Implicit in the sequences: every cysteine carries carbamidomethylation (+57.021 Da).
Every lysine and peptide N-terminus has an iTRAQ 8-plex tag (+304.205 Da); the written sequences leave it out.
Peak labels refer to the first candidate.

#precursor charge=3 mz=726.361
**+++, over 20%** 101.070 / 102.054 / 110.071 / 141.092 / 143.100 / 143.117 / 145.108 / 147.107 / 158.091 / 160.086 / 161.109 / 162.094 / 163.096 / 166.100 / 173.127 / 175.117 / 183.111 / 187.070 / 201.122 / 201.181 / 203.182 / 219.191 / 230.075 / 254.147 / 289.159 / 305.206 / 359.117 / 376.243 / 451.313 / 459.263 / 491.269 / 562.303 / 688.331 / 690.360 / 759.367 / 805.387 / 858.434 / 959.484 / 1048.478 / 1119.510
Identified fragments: 459.263 [y5] | 759.367 [y9] | 688.331 [y8] | 491.269 [b2] | 690.360 [b4] | 175.117 [y1] | 173.127 [int VT-CO] | 376.243 [b1] | 102.054 [E immonium] | 562.303 [b3] | 187.070 [int DA] | 1048.478 [b8] | 201.122 [int VT] | 959.484 [y11] | 359.117 [int N(deam)GGE] | 1119.510 [b9] | 805.387 [b5] | 858.434 [y10] | 230.075 [int N(deam)GG] | 101.070 [Q immonium] | 183.111 [int VT-H2O] | 158.091 [y1-NH3]
Assignment: ADAQN(deam)GGEAVTVAGGDVGGAR, firm, 99%
Elemental formula: C81[13C]7H145N28[15N]O35
Intensity explained: 60%
Cleavages seen: 13 of 20
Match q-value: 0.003
Source protein: LD30155p (lost, Q9VN21)
Residues: 516-536
Organism: Drosophila melanogaster
Measured neutral mass: 2176.061 Da
Residues the ladder does not order: G6-E8, G14-D16, V17-A20

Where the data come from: Species: Drosophila melanogaster. Recorded for this sample: material: male reproductive system (testis, accessory gland, ejaculatory duct, ejaculatory bulb); extract: TiO2 phosphopeptide enrichment; mixed conditions: Wolbachia wMel-infected and uninfected males, 3 replicates each. Peptides were generated by digestion with trypsin. The measurements used Q Exactive HF as the mass spectrometer and HCD for fragmentation.